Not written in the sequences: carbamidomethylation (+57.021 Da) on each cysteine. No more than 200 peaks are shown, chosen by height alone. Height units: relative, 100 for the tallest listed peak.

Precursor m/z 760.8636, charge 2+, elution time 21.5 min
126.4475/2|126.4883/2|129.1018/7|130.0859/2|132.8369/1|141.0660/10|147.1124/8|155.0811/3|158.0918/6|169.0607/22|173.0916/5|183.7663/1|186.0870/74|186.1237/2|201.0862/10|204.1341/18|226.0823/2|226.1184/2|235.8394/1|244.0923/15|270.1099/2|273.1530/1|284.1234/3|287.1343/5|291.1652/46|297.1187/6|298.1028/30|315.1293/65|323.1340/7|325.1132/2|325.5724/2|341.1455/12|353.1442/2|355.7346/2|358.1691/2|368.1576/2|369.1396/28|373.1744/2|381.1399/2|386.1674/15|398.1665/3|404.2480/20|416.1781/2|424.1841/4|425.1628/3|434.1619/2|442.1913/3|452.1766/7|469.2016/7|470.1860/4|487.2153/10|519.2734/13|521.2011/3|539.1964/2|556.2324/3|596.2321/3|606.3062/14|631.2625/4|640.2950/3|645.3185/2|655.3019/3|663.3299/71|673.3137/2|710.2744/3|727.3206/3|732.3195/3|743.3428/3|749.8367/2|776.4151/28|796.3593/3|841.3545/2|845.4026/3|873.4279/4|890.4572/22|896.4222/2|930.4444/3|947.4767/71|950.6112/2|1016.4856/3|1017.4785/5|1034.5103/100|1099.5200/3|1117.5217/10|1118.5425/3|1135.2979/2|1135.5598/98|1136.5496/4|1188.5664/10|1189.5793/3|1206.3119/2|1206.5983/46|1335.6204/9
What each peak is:
* 129.1018 = y1-H2O
* 130.0859 = y1-NH3
* 147.1124 = y1
* 155.0811 = internal AT-H2O
* 158.0918 = a2
* 169.0607 = b2-NH3
* 173.0916 = internal AT
* 186.0870 = b2
* 186.1237 = y2-H2O
* 201.0862 = internal EA
* 204.1341 = y2
* 226.0823 = internal NE-H2O
* 244.0923 = internal NE
* 273.1530 = y3-H2O
* 287.1343 = a3
* 291.1652 = y3
* 297.1187 = b3-H2O
* 298.1028 = b3-NH3
* 315.1293 = b3
* 358.1691 = a4
* 368.1576 = b4-H2O
* 369.1396 = b4-NH3
* 373.1744 = internal LGSD
* 386.1674 = b4
* 404.2480 = y4
* 416.1781 = internal NEAT
* 469.2016 = b5-H2O
* 470.1860 = b5-NH3
* 487.2153 = b5
* 519.2734 = y5
* 556.2324 = b6-H2O
* 606.3062 = y6
* 631.2625 = b7
* 645.3185 = y7-H2O
* 663.3299 = y7
* 776.4151 = y8
* 841.3545 = b9-NH3
* 873.4279 = y9-NH3
* 890.4572 = y9
* 930.4444 = y10-NH3
* 947.4767 = y10
* 1016.4856 = y11-H2O
* 1017.4785 = y11-NH3
* 1034.5103 = y11
* 1118.5425 = y12-NH3
* 1135.5598 = y12
* 1188.5664 = y13-H2O
* 1189.5793 = y13-H2O 13C
* 1206.5983 = y13
* 1335.6204 = y14
Proposed sequence: ANEATSGNLGSDISGK (prob. 0.99)
PTMs: none
Formula: C60H101N19O27
Calculated mass: 1519.7114 Da
Cleavages seen: 14 of 15
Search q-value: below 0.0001
From protein: LEA domain protein (SMACR_05938, A0A8S8ZK75)
Protein positions: 170-185
Organism: Sordaria macrospora
Observed mass: 1519.713 Da

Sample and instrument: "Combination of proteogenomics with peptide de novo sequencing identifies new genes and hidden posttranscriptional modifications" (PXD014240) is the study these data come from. The sample under study is from Sordaria macrospora. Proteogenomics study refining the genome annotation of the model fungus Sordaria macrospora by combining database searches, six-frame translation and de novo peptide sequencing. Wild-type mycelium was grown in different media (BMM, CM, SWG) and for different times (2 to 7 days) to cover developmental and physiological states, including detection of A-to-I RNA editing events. Recorded for this sample: strain: R19027 (wild type); genotype: wild type; genome: PRJNA391581; material: mycelium; time: 7 days; medium: BMM liquid medium; method: trypsin digestion, pH 8. The proteins had been digested by trypsin.